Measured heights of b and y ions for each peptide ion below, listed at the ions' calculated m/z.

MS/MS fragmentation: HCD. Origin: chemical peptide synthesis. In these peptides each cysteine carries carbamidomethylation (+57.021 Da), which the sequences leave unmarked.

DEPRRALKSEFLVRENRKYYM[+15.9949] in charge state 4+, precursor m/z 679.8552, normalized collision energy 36
166.053	100	y1+
245.077	64	b2+
327.670	60	b5++
329.117	43	y2+
363.188	14	b6++
419.730	11	b7++
481.597	9	b12+++
483.778	29	b8++
498.231	11	b4+
566.653	23	b14+++
591.815	69	b10++
609.667	28	b15+++
665.349	59	b11++
688.363	17	y16+++
699.715	38	b17+++
721.891	38	b12++
767.895	34	y11++
771.425	18	b13++
792.430	23	y18+++
875.933	42	y13++
1019.461	11	y7+

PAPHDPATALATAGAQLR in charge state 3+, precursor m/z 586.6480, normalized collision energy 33
169.097	30	b2+
175.119	44	y1+
266.150	3	b3+
288.203	9	y2+
343.666	16	b7++
394.190	22	b8++
416.262	9	y3+
429.709	63	b9++
486.251	31	b10++
518.236	21	b5+
521.769	12	b11++
544.320	100	y5+
572.293	6	b12++
615.357	59	y6+
686.326	9	b7+
716.405	67	y7+
787.442	47	y8+
858.410	48	b9+
900.526	13	y9+
971.495	10	b10+
1042.532	6	b11+

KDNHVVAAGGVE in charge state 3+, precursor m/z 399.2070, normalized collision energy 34
148.060	100	y1+
244.129	1	b2+
247.129	3	y2+
248.119	2	b4++
297.653	9	b5++
347.188	12	b6++
358.172	1	b3+
382.706	16	b7++
418.225	7	b8++
446.735	9	b9++
475.246	6	b10++
495.231	11	b4+
524.780	1	b11++
594.299	10	b5+
693.368	5	b6+
764.405	4	b7+
835.442	1	b8+
892.464	1	b9+
949.485	13	b10+

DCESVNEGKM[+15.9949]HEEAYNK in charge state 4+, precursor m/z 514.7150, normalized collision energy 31
147.113	33	y1+
261.156	20	y2+
276.065	65	b2+
408.189	5	y10+++
424.219	7	y3+
489.217	40	y12+++
492.139	10	b4+
495.256	10	y4+
519.221	10	y8++
522.240	19	y13+++
551.251	100	y14+++
594.265	62	y15+++
611.780	49	y10++
624.299	30	y5+
647.609	10	y16+++
676.301	23	y11++
733.322	98	y12++
753.341	20	y6+
782.857	20	y13++
826.373	15	y14++

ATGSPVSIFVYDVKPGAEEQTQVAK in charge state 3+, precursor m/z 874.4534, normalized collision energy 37
147.113	14	y1+
173.092	49	b2+
218.150	21	y2+
230.114	12	b3+
317.146	14	b4+
317.218	11	y3+
414.198	3	b5+
445.277	7	y4+
513.267	2	b6+
546.325	16	y5+
579.293	20	y11++
643.341	15	y12++
674.383	8	y6+
692.875	5	y13++
803.426	10	y7+
831.920	3	y15++
881.455	3	y16++
932.468	7	y8+
954.989	5	y17++
959.520	2	b10+
1003.505	4	y9+
1055.047	4	y19++
1060.527	11	y10+
1153.107	3	y21++
1157.580	100	y11+
1285.675	17	y12+
1384.743	10	y13+
1499.770	8	y14+
1662.833	9	y15+
1761.902	3	y16+
1908.970	2	y17+

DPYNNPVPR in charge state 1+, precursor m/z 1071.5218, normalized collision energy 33
175.119	1	y1+
272.172	3	y2+
376.150	1	b3+
468.293	4	y4+
490.193	1	b4+
582.336	1	y5+
604.236	3	b5+
696.379	1	y6+
701.289	1	b6+
800.357	2	b7+
859.442	1	y7+
956.495	100	y8+